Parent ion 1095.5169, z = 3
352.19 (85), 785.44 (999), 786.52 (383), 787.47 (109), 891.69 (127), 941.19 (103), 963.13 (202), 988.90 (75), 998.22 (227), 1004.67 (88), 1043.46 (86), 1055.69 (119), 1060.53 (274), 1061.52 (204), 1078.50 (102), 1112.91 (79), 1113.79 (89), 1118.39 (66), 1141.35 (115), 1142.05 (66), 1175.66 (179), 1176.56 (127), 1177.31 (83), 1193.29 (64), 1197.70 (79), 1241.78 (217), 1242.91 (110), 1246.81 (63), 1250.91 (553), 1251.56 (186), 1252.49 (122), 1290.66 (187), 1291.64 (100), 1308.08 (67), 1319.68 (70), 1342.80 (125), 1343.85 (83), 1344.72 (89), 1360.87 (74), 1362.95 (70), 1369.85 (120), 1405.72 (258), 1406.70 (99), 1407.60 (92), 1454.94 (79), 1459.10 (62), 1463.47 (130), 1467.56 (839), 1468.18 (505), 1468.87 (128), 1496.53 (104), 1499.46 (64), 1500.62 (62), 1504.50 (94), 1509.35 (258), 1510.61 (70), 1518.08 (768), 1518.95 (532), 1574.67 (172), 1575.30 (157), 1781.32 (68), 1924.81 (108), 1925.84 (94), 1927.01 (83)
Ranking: {"HLTPVTLELGGKNPC(cam)YVDDDC(cam)DPQTVANR": 0.99}
Modified residues: carbamidomethylation on C15 and carbamidomethylation on C21
Matched intensity: 64%
Bonds covered: 15 of 28
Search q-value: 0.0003
Stretches of unproven order: P4-E8, G10-K12, P14-Y16, P23-V26, A27-R29
Annotation: y7+ 785.44 | y26++ 1467.56 | y27++ 1518.08 | b22++ 1250.91 | y7+ isotope 786.52 | y9+ 1060.53 | y12+ 1405.72 | b18++ 998.22 | b22-H2O++ 1241.78 | y9+ isotope 1061.52 | y16++ 963.13 | y11+ 1290.66 | y10+ 1175.66 | y28++ 1574.67 | b26++ 1463.47 | y10+ isotope 1176.56 | b8+ 891.69 | b13-H2O+ 1342.80 | b19++ 1055.69 | y20++ 1141.35 | y16+ 1924.81 | y11+ isotope 1291.64 | y12+ isotope 1406.70 | y13+ 1504.50 | y16+ isotope 1925.84 | b9+ 1004.67 | b3+ 352.19 | y21++ 1197.70 | b13+ 1360.87 | b21++ 1193.29 | b12+ 1246.81

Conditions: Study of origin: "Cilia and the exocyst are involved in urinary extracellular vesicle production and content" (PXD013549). The sample is from Canis lupus familiaris. EVs from conditioned medium isolated by differential ultracentrifugation (143,000 x g); reduced, alkylated, trypsin-digested with deoxycholate, Strata-X cleanup; nano-LC C18 5–50% acetonitrile gradient on Orbitrap Elite. Proteins were digested with trypsin. Measurements were performed with LTQ Orbitrap Elite as the instrument. Fragment m/z values are accurate only to about 0.5.